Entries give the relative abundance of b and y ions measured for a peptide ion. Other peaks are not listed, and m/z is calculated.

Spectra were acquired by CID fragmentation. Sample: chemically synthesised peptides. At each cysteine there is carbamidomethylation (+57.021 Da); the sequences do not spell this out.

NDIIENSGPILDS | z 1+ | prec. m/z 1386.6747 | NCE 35
BEGIN PEAKS
• 456.245 — 40 = b4
• 544.298 — 180 = y5
• 585.288 — 70 = b5
• 601.319 — 190 = y6
• 688.351 — 200 = y7
• 699.331 — 80 = b6
• 786.363 — 250 = b7
• 802.394 — 340 = y8
• 843.384 — 130 = b8
• 931.437 — 310 = y9
• 940.437 — 50 = b9
• 1044.521 — 240 = y10
• 1053.521 — 380 = b10
• 1157.605 — 80 = y11
• 1166.605 — 710 = b11
• 1272.632 — 40 = y12
• 1281.632 — 1000 = b12
END PEAKS

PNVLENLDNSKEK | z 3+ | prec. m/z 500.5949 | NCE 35
BEGIN PEAKS
• 212.103 — 230 = b2
• 276.155 — 30 = y2
• 303.166 — 100 = y5²⁺
• 311.171 — 160 = b3
• 360.680 — 80 = y6²⁺
• 404.250 — 30 = y3
• 417.222 — 90 = y7²⁺
• 424.255 — 100 = b4
• 474.243 — 230 = y8²⁺
• 491.282 — 100 = y4
• 538.765 — 250 = y9²⁺
• 553.298 — 120 = b5
• 595.307 — 730 = y10²⁺
• 605.325 — 190 = y5
• 644.841 — 1000 = y11²⁺
• 667.341 — 250 = b6
• 677.336 — 120 = b12²⁺
• 701.862 — 810 = y12²⁺
• 720.352 — 320 = y6
• 780.425 — 30 = b7
• 833.436 — 30 = y7
• 895.452 — 50 = b8
• 947.479 — 30 = y8
• 1076.522 — 20 = y9
END PEAKS

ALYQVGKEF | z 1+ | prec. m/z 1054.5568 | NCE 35
BEGIN PEAKS
• 348.192 — 20 = b3
• 423.224 — 60 = y3
• 476.250 — 100 = b4
• 480.245 — 150 = y4
• 575.319 — 220 = b5
• 579.314 — 170 = y5
• 632.340 — 100 = b6
• 707.372 — 40 = y6
• 760.435 — 110 = b7
• 870.436 — 180 = y7
• 889.478 — 1000 = b8
• 983.520 — 10 = y8
END PEAKS

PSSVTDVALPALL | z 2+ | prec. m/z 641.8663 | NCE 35
BEGIN PEAKS
• 245.186 — 40 = y2
• 371.193 — 10 = b4
• 413.276 — 870 = y4
• 472.240 — 20 = b5
• 526.360 — 550 = y5
• 587.267 — 50 = b6
• 597.397 — 440 = y6
• 686.336 — 460 = b7
• 696.465 — 30 = y7
• 757.373 — 560 = b8
• 811.492 — 20 = y8
• 870.457 — 1000 = b9
• 912.540 — 20 = y9
• 1038.547 — 150 = b11
• 1151.631 — 40 = b12
END PEAKS